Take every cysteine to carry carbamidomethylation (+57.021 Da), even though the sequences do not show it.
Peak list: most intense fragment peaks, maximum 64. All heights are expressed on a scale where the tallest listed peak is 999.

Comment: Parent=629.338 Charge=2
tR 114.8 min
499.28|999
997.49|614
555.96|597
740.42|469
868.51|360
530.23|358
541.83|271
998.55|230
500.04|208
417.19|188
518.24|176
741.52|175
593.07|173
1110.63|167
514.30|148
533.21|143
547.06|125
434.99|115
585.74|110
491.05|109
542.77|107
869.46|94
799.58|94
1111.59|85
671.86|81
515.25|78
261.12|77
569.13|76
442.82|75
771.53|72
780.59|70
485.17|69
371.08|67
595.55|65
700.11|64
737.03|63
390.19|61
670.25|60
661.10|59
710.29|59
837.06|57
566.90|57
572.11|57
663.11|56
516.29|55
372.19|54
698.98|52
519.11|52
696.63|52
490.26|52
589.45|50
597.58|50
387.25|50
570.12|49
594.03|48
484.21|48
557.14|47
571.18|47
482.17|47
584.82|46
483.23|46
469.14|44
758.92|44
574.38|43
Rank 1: DLERILQELE
Assignment confidence: firm, 99%
Modified residues: none | Elemental formula: C54H92N14O20 | Share of listed intensity explained: 53% | Bond coverage: 5 of 9
Interpreted peaks: y2 = 261.12, y3 = 390.19, b7 2+ = 434.99, b8 2+ = 499.28, b4 = 514.30, y4 = 518.24, y4 iso1 = 519.11, b9 2+ = 555.96, b6 = 740.42, b6 iso1 = 741.52, b7 = 868.51, b7 iso1 = 869.46, b8 = 997.49, b8 iso1 = 998.55, b9 = 1110.63, b9 iso1 = 1111.59

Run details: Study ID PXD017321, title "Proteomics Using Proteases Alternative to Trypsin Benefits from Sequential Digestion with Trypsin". In terms of species, the sample is from Schizosaccharomyces pombe OY26. The study compares proteases alternative to trypsin (elastase, AspN, GluC, chymotrypsin, proteinase K), alone or in sequential digestion with trypsin, for protein identification and sequence coverage in fission yeast whole cell lysates. The runs deposited here are replicate digests of one lysate with AspN or GluC. Recorded for this sample: strain: oy26; material: whole cell lysate; extract: in-gel digest with AspN. Protein digestion was performed with Asp-N. Instrument: LTQ Orbitrap Elite; fragmentation: CID. Fragment tolerance: 0.5 m/z.